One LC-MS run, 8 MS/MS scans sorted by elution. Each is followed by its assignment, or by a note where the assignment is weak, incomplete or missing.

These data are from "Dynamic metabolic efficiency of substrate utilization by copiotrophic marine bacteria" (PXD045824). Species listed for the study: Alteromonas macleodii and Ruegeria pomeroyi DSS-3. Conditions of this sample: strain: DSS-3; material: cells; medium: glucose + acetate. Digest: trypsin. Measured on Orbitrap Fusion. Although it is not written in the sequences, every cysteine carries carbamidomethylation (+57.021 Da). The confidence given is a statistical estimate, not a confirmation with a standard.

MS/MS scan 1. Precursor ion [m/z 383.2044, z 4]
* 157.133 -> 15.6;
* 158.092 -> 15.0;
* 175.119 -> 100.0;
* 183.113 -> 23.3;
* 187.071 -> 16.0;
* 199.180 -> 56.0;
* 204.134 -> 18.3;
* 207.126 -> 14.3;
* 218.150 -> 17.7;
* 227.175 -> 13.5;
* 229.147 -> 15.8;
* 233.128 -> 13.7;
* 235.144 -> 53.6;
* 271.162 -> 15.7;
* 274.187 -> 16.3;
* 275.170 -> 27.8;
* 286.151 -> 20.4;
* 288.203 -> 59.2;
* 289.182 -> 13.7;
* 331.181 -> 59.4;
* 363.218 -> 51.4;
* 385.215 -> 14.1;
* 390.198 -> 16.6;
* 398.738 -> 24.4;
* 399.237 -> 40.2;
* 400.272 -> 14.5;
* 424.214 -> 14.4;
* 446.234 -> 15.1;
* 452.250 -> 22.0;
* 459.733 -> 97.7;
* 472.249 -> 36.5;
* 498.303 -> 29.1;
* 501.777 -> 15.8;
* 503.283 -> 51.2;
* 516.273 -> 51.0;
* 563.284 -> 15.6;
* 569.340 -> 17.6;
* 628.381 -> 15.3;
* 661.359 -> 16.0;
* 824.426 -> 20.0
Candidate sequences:
#1 SRLDQHPHVGDIR: toss-up
Peak annotations: 175.119 y1+ +R; 288.203 y2+ +I; 472.249 b4+; 158.092 y1-NH3+; 385.215 y3-H2O+; 271.162 y5-H2O++
Likely interfering peptide: ERLVAQYAAK, 3+, precursor 383.55. Ions: 218.150 y2+; 286.151 b2+; 399.237 b3+; 452.250 y4+; 498.303 b4+; 569.340 b5+

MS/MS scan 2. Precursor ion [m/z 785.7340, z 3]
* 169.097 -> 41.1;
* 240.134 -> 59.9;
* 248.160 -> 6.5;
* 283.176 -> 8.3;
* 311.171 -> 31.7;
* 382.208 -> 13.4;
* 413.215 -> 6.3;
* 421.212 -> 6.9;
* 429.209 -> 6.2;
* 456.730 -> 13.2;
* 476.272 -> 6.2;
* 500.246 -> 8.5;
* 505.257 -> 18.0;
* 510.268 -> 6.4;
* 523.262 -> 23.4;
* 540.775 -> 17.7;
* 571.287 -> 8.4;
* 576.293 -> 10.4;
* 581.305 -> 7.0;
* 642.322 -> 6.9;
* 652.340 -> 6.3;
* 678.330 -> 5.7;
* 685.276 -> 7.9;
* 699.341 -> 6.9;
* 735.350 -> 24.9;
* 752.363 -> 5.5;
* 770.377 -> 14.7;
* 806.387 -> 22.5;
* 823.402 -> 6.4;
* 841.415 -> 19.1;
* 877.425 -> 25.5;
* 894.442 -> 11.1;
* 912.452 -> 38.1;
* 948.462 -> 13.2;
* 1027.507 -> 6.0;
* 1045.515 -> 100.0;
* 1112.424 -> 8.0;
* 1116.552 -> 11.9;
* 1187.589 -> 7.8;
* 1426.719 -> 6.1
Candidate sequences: no peptide assigned

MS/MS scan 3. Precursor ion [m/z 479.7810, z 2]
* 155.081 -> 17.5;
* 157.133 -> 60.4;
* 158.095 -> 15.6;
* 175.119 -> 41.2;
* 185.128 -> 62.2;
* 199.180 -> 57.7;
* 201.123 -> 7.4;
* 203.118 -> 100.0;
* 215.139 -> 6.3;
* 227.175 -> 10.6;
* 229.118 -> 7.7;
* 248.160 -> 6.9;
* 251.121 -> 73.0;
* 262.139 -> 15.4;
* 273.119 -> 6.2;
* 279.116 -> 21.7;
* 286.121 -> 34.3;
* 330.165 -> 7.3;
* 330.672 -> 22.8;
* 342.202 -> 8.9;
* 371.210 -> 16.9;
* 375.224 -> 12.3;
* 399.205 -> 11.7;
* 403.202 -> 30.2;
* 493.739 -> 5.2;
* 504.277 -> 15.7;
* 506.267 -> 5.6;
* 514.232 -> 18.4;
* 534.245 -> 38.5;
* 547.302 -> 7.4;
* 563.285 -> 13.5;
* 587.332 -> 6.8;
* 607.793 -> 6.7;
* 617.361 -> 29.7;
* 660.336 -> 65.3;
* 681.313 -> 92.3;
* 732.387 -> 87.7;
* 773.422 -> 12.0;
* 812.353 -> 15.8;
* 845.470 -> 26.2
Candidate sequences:
#1 IIDLTLDR: very likely
Mods: none | Calculated mass: 957.5495 Da | Mass error: -2.1 ppm | Cleavages seen: 5 of 7
Peak annotations: 175.119 y1+ +R; 504.277 y4+ +TLD; 617.361 y5+ +L; 732.387 y6+ +D; 845.470 y7+ +I; 227.175 b2+ +II; 342.202 b3+ +D; 273.119 y2-NH3+; 199.180 a2+; 330.165 int. DLT
Likely interfering peptide: FMFMGNGR, 2+, precursor 480.22. Ions: 279.116 b2+; 403.202 y4+; 534.245 y5+; 681.313 y6+; 812.353 y7+

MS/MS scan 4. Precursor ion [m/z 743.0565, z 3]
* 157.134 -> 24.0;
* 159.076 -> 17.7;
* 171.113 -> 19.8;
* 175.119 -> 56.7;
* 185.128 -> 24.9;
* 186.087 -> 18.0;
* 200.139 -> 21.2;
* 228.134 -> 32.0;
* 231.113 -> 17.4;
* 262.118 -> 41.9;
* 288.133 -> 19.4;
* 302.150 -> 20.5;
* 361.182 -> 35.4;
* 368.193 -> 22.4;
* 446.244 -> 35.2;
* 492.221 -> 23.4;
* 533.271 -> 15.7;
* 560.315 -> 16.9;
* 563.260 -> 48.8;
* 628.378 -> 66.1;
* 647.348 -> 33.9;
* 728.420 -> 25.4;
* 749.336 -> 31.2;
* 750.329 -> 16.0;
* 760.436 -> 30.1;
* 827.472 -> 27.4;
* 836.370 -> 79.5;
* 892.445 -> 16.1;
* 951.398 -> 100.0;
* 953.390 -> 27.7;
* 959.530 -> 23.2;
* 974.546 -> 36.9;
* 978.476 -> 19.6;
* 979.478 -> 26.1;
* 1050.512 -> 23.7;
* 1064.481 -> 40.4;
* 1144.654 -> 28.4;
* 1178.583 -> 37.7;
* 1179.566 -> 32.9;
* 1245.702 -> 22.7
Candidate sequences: not identified
Seems to contain ions of: GGLGQGADDPLTGLFAQPEVRK, 3+, precursor 742.72. Ions: 228.134 b3+; 628.378 y5+; 827.472 y7+; 974.546 y8+; 1144.654 y10+; 1245.702 y11+

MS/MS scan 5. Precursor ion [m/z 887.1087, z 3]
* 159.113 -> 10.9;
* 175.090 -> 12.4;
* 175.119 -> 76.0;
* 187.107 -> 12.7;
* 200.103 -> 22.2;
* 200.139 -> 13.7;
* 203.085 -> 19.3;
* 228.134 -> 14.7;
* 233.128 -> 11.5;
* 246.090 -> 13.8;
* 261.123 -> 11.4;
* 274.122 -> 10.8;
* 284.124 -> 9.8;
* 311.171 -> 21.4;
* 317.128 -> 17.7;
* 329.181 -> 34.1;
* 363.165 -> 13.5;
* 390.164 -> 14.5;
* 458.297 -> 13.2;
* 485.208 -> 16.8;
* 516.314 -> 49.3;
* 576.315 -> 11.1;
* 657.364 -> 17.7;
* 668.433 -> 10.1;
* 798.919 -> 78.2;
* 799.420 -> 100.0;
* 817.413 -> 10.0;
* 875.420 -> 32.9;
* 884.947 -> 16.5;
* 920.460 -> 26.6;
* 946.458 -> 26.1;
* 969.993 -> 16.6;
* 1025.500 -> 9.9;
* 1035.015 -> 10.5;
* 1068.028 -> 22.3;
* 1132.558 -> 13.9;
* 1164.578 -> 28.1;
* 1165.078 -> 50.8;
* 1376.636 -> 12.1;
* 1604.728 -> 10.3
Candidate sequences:
#1 AFTATAVAAAPTYSM[Oxidation]AAGFLRGGGDIR: long shot
Peak annotations: 175.119 y1+ +R; 1035.015 b21-NH3++
Likely interfering peptide: MAASAADVINLDLEDSVAPSDKDSAR, 3+, precursor 887.76. Ions: 203.085 b2+; 274.122 b3+; 875.420 y8+; 946.458 y9+; 1132.558 y11+; 1376.636 y13+

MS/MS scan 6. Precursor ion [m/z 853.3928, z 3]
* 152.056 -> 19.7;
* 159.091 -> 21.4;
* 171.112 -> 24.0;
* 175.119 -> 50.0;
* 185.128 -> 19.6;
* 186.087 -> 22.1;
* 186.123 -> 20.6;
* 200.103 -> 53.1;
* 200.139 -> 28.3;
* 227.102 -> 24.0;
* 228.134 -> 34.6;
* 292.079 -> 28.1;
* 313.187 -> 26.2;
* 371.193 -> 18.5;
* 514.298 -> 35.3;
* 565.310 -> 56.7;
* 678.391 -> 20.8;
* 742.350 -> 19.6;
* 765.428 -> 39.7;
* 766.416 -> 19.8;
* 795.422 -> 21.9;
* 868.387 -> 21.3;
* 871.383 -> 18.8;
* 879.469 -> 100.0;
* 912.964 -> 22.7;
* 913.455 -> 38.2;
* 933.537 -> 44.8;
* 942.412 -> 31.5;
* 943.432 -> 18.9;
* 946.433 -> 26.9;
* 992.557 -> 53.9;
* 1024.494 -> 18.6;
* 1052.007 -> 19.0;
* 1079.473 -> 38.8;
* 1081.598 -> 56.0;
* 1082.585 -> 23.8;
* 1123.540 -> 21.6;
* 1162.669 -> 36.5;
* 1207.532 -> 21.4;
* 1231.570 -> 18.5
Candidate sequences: not identified

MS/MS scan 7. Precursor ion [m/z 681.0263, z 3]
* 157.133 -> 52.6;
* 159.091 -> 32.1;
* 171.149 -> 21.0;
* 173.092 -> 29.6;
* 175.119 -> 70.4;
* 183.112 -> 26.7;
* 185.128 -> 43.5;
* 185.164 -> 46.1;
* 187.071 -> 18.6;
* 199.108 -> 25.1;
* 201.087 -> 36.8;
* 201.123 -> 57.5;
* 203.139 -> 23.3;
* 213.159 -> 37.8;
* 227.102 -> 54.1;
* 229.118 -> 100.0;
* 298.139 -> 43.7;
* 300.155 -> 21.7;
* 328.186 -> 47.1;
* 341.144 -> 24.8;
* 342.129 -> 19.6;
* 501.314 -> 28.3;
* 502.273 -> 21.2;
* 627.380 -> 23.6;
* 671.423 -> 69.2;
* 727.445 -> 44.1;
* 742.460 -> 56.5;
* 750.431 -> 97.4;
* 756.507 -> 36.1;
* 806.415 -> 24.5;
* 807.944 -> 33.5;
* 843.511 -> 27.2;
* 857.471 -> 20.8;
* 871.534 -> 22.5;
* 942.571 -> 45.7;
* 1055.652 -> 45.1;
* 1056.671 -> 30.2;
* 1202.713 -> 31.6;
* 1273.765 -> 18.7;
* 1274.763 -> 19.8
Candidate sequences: none found
Seems to contain ions of: LDVVDPEAFLADKLNLLR, 3+, precursor 681.05. Ions: 175.119 y1+; 229.118 b2+; 328.186 b3+; 756.507 y6+; 871.534 y7+; 942.571 y8+; 1055.652 y9+; 1273.765 y11+

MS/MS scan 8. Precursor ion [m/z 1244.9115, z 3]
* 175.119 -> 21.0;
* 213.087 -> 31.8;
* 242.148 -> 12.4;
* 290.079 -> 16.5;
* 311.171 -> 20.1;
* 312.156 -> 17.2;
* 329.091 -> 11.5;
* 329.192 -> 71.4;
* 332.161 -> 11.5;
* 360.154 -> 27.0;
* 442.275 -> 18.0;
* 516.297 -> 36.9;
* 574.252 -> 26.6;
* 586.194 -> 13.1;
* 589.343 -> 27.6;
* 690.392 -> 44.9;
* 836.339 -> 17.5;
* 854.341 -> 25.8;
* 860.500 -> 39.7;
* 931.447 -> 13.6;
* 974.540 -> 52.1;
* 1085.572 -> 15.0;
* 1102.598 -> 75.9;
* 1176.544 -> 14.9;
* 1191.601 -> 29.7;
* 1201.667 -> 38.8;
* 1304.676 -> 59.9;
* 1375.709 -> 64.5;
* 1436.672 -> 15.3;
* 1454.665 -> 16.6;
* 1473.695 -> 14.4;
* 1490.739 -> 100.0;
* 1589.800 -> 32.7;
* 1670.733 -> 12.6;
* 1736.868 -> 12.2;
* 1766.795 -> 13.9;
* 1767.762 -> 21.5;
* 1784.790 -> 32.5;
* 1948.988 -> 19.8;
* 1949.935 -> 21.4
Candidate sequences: unknown